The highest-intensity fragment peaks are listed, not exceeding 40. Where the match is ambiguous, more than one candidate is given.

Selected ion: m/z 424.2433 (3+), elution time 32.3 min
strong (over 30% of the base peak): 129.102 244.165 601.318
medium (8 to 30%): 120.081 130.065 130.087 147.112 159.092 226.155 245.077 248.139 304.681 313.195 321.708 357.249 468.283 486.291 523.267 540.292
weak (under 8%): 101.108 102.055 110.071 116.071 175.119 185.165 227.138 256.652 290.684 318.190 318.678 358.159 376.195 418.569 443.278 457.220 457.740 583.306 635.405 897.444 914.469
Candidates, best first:
#1 KKWNLDELPK [99%]
Mods: none; Chemical formula: C59H95N15O16; Mass error: -0.0 ppm; Cleavages seen: 7 of 9; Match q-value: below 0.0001; Protein: Probable ATP-dependent RNA helicase DDX5 (DDX5, P17844); Observed mass: 1269.708 Da
Peaks accounted for: 147.11 y1; 244.17 y2; 357.25 y3; 486.29 y4; 601.32 y5; 129.10 b2++; 443.28 b3; 914.47 b7; 457.74 b7++; 130.09 y1-NH3; 226.16 y2-H2O; 227.14 y2-NH3; 468.28 y4-H2O; 583.31 y5-H2O; 540.29 b4-NH3; 897.44 b7-NH3; 101.11 a1; 418.57 precursor-NH3+++; 245.08 int DE; 358.16 int LDE; 102.06 immonium E; 159.09 immonium W

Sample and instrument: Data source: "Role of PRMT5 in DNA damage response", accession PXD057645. Sample species: Homo sapiens. Recorded for this sample: treatment: untreated. Enzymatic digestion was performed using trypsin. These are HCD spectra acquired on Orbitrap Exploris 240.